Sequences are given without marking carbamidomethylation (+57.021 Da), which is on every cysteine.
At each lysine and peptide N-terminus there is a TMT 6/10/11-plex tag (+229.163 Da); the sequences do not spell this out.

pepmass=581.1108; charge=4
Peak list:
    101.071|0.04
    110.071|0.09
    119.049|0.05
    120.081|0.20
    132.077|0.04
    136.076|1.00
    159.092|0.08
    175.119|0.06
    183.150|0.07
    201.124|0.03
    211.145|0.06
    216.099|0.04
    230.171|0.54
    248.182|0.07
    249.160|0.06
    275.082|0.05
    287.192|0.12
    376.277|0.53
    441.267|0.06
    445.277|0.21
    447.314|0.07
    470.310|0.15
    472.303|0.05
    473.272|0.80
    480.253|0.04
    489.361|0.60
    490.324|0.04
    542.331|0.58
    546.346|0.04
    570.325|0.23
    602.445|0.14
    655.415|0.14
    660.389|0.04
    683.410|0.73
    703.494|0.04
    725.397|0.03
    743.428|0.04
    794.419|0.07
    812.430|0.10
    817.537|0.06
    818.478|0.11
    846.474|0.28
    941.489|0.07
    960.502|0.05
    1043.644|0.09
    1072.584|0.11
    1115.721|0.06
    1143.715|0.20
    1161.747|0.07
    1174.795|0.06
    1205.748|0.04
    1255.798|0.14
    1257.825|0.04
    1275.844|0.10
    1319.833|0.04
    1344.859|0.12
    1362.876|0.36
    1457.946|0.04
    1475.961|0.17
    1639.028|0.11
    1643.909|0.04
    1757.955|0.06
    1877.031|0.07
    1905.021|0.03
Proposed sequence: GWPLYLSTKNTILK (prob. 99%)
Modifications: only the fixed ones; Elemental formula: C102[13C]12H184N21[15N]3O26; Theoretical neutral mass: 2320.4127 Da; Error: +0.6 ppm; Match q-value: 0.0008; Protein match: Isocitrate dehydrogenase [NADP] cytoplasmic (IDH1, O75874); Location: 204-217; Species: Homo sapiens
Peak annotations: 376.277 is y1, 489.361 is y2, 602.445 is y3, 703.494 is y4, 817.537 is y5, 1174.795 is y6, 1275.844 is y7, 1362.876 is y8, 1475.961 is y9, 1639.028 is y10, 287.192 is b1, 473.272 is b2, 570.325 is b3, 683.410 is b4, 846.474 is b5, 1257.825 is y7-H2O, 1344.859 is y8-H2O, 1457.946 is y9-H2O, 445.277 is a2, 542.331 is a3, 655.415 is a4, 818.478 is a5, 183.150 is int PL-CO, 201.124 is int LS, 211.145 is int PL, 216.099 is int NT, 546.346 is int STK, 660.389 is int STKN, 136.076 is Y immonium, 159.092 is W immonium, 230.171 is cleaved tag

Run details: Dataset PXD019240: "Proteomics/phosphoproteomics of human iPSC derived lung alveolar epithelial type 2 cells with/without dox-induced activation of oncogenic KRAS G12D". Species: Homo sapiens. Sample details: strain: iPSC line with NKX2-1 GFP and SFTPC tdTomato reporters; material: iPSC-derived alveolar epithelial type 2 cells; genotype: doxycycline-inducible KRAS G12D in AAVS1; extract: whole proteome; tmt mix: doxycycline vs vehicle. Protein cleavage by trypsin. Measured on Q Exactive HF-X. Where isotope peaks gave a fragment's charge, it was converted to its singly charged m/z.